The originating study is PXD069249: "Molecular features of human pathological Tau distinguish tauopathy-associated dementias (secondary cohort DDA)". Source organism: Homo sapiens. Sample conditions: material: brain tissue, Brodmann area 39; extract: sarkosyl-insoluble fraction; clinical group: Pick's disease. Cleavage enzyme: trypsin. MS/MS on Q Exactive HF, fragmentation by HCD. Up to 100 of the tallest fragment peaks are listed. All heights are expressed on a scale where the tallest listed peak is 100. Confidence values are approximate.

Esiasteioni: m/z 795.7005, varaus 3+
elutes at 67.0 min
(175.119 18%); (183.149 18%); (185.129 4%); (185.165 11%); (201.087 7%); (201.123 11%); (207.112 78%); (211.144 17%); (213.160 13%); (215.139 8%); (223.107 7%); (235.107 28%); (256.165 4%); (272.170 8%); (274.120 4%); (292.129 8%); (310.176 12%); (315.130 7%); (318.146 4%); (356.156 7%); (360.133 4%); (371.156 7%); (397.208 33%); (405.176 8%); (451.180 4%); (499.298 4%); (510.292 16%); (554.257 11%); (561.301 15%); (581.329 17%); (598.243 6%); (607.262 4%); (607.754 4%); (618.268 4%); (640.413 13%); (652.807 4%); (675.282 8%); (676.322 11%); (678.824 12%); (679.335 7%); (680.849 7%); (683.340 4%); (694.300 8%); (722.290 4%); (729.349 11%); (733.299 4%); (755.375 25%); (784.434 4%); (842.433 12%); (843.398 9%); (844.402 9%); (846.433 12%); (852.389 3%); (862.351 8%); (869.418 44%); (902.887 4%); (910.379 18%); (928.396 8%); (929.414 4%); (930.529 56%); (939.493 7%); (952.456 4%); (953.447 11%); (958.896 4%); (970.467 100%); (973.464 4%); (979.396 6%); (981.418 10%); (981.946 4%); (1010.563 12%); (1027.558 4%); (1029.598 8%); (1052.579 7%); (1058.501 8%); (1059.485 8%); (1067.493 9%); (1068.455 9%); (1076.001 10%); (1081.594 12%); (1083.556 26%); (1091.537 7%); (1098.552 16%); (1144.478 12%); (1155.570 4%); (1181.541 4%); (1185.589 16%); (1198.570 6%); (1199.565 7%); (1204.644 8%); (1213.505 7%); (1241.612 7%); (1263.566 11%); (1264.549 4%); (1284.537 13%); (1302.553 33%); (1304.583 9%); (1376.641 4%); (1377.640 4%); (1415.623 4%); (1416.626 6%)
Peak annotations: 185.129 -> internal AI | 201.123 -> internal LS | 207.112 -> a2 | 215.139 -> internal IT | 235.107 -> b2 | 310.176 -> y2 | 360.133 -> internal NC(pam)A | 397.208 -> y3 | 405.176 -> b4-H2O | 451.180 -> internal STFD | 510.292 -> y4 | 581.329 -> y5 | 678.824 -> y12²⁺ | 729.349 -> y13²⁺ | 755.375 -> y6 | 852.389 -> y7-NH3 | 869.418 -> y7 | 902.887 -> b16²⁺ | 928.396 -> b8 | 952.456 -> y8-H2O | 953.447 -> y8-NH3 | 970.467 -> y8 | 1067.493 -> y19-NH3²⁺ | 1076.001 -> y19²⁺ | 1083.556 -> y9 | 1144.478 -> b10 | 1213.505 -> b11-H2O | 1241.612 -> y11 | 1284.537 -> b12-H2O | 1302.553 -> b12 | 1415.623 -> b13 | 1416.626 -> b13+i
Match: SFSTFDKDTDSAITNC(pam)ALSYK
Confidence: 99%
Molecular formula: C103H157N25O38S; Bonds covered: 12 of 20; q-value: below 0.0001; From protein: Tenascin (TNC, P24821); Species: Homo sapiens; Residues the ladder does not order: S1-F2, S3-D8, S11-A12, Y20-K21